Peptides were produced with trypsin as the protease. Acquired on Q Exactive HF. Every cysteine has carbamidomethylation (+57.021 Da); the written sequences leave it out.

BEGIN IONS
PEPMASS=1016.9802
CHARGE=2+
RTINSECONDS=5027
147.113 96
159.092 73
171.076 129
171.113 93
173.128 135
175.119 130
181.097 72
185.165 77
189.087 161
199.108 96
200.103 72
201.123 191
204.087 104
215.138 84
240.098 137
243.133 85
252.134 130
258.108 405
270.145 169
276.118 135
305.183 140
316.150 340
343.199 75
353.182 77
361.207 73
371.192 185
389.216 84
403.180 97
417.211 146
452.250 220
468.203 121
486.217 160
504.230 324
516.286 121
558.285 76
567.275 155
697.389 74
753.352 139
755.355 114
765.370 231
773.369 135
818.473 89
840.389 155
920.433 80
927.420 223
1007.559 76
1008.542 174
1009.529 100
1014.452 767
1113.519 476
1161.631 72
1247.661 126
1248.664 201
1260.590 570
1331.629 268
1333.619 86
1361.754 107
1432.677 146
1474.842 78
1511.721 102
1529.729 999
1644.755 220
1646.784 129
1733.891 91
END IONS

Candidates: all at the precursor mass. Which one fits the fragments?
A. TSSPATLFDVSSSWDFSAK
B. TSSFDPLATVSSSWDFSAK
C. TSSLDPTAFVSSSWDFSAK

Option: C; peptide: TSSLDPTAFVSSSWDFSAK. Matching the b and y ions to the spectrum gives 12 for A, 12 for B and 20 for C.

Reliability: 99%
Peak annotations:
147.113,y1
305.183,y3
452.250,y4
567.275,y5
753.352,y6
840.389,y7
927.420,y8
1014.452,y9
1113.519,y10
1260.590,y11
1331.629,y12
1432.677,y13
1529.729,y14
765.370,y14(2+)
1644.755,y15
189.087,b2
276.118,b3
504.230,b5
773.369,b8
920.433,b9
201.123,y2-NH3
1511.721,y14-H2O
171.076,b2-H2O
258.108,b3-H2O
371.192,b4-H2O
486.217,b5-H2O
755.355,b8-H2O
171.113,internal PT-CO
181.097,internal PT-H2O
199.108,internal PT
252.134,internal PTA-H2O
270.145,internal PTA
316.150,internal SLD
403.180,internal SSLD
417.211,internal PTAF
516.286,internal PTAFV
159.092,imm(W)